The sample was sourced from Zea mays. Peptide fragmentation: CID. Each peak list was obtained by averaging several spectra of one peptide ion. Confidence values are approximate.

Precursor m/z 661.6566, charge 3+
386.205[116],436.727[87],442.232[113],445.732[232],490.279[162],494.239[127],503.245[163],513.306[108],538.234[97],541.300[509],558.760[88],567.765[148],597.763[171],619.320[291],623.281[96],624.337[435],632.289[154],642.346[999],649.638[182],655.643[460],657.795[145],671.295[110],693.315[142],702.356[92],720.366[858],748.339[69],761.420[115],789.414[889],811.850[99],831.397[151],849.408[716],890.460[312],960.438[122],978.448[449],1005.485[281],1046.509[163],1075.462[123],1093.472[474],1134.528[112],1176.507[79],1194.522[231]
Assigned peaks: y4 490.279; y5 619.320; y6 720.366; y7 849.408; y8 978.448; y9 1093.472; y10 1194.522; y10^2 597.763; y11^2 671.295; b4 442.232; b5 541.300; b6 642.346; b7 789.414; b8 890.460; b8^2 445.732; b9 1005.485; b9^2 503.245; b10 1134.528; b10^2 567.765; b11^2 632.289; b14^2 811.850; y6-H2O 702.356; y7-H2O 831.397; y8-H2O 960.438; y9-H2O 1075.462; y9-H2O^2 538.234; y10-H2O 1176.507; b6-H2O 624.337; b7-H2O^2 386.205; b8-H2O^2 436.727; b9-H2O^2 494.239; b10-H2O^2 558.760; b11-H2O^2 623.281; a5 513.306; a7 761.420; precursor-H2O^3 655.643
Plausible peptides:
  TRPSVTFTDEETEELTK, probability 0.99
PTMs: none
Calculated mass: 1981.9480 Da
Share of listed intensity explained: 93%
Residues the ladder does not order: T1-S4, L15-K17